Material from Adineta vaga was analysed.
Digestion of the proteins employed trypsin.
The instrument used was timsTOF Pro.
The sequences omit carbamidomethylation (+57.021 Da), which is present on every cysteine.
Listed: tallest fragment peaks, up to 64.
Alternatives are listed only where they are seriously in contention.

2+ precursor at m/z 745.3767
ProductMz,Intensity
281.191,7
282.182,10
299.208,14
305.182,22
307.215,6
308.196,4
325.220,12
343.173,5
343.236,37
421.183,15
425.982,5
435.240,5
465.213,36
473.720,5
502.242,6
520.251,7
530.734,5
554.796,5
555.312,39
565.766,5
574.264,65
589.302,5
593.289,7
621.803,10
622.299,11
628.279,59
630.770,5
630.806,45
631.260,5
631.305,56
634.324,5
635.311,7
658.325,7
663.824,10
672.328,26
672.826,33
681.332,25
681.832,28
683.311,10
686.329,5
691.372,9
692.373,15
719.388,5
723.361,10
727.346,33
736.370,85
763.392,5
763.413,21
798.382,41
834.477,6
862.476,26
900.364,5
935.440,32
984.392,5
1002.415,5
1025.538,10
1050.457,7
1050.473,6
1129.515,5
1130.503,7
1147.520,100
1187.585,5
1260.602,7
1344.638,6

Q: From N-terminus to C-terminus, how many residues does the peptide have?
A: A total of 13 residues.

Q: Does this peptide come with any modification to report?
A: None to report.

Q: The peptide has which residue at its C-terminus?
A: Lysine, symbol K.

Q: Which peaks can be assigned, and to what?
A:
y3+ 305.182
y4+ 465.213
y5+ 628.279
y6+ 727.346
y7+ 798.382
y8+ 935.440
y9+ 1050.473
y10+ 1147.520
y10++ 574.264
y11+ 1260.602
y11++ 630.806
y12++ 681.332
b3+ 343.236
b5+ 555.312
b6+ 692.373
b7+ 763.413
b8+ 862.476
b9+ 1025.538
b10++ 593.289
b11++ 621.803
b12++ 672.328
y10-H2O+ 1129.515
y10-NH3+ 1130.503
y11-NH3++ 622.299
y12-NH3+ 1344.638
y12-NH3++ 672.826
b3-H2O+ 325.220
parent-H2O++ 736.370
int PDHA 421.183
int PDHAV 520.251
int PDHAVY 683.311
y11++ isotope 631.305
y12++ isotope 681.832

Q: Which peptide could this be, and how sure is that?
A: KTLPDHAVYCGTK 99%

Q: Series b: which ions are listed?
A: b3, b5, b6, b7, b8, b9, b10, b11 and b12.